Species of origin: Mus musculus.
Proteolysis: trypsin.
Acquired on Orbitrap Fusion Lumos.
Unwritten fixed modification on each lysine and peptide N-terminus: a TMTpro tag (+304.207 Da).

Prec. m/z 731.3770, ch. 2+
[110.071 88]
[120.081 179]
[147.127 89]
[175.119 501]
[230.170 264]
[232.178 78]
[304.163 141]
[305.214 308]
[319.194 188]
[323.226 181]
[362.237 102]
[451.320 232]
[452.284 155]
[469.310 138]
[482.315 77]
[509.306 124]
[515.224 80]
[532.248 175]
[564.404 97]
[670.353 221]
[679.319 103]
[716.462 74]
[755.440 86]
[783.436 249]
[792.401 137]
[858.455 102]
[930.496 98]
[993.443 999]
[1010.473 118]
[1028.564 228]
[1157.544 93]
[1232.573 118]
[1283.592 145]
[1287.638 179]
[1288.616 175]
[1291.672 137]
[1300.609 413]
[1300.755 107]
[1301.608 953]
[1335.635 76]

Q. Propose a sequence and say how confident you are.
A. FW(diox)LFGGNER
ID confidence: good

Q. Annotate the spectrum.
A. {"y8-NH3": 993.443, "y1": 175.119, "intact tag": 305.214, "b3": 783.436, "b2": 670.353, "b8": 1287.638, "imm(F)": 120.081, "y5": 532.248, "b1": 452.284, "y2": 304.163, "y7": 792.401, "y8": 1010.473, "y6": 679.319, "b4": 930.496, "a3": 755.440, "y5-NH3": 515.224}

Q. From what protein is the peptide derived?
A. Glycine N-acyltransferase (Glyat, Q91XE0), residues 184 to 192.